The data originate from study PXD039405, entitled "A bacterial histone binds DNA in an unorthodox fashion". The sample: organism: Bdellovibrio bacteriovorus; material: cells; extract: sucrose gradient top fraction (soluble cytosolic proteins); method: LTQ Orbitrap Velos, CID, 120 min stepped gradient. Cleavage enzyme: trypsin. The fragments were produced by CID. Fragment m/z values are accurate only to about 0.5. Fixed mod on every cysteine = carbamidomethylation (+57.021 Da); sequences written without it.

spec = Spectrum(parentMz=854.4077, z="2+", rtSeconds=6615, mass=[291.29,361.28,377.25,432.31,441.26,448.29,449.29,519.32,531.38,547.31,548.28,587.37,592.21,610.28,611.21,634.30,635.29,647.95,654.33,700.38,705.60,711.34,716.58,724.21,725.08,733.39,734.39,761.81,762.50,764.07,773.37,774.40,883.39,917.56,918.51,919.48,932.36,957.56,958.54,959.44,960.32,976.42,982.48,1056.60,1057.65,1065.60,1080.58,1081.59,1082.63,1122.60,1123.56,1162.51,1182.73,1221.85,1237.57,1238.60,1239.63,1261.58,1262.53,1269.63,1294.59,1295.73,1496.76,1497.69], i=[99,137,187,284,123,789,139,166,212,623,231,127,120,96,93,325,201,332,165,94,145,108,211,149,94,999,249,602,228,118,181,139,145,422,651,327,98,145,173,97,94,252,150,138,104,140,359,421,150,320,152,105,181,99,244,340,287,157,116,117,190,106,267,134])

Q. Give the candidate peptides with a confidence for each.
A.
* GEGPEGTYALVDEVSGK (confidence 0.99)

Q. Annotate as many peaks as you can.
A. y3 at 291.29, y5 at 519.32, y6 at 634.30, y7 at 733.39, y9 at 917.56, y10 at 1080.58, y12 at 1238.60, y15^2 at 761.81, b7-H2O at 610.28, b8-H2O at 773.37, b11-H2O at 1056.60, y7 13C at 734.39, b11-H2O 13C at 1057.65, y12 13C at 1239.63

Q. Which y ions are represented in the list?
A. y3, y5, y6, y7, y9, y10, y12 and y15.

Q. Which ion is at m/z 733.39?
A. The ion y7 accounts for m/z 733.39: the last 7 residues (VDEVSGK), charge 1+.

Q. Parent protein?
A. ABC-type transport system involved in gliding motility (gldG, Q6MP41, Bdellovibrio bacteriovorus), residues 398 to 414.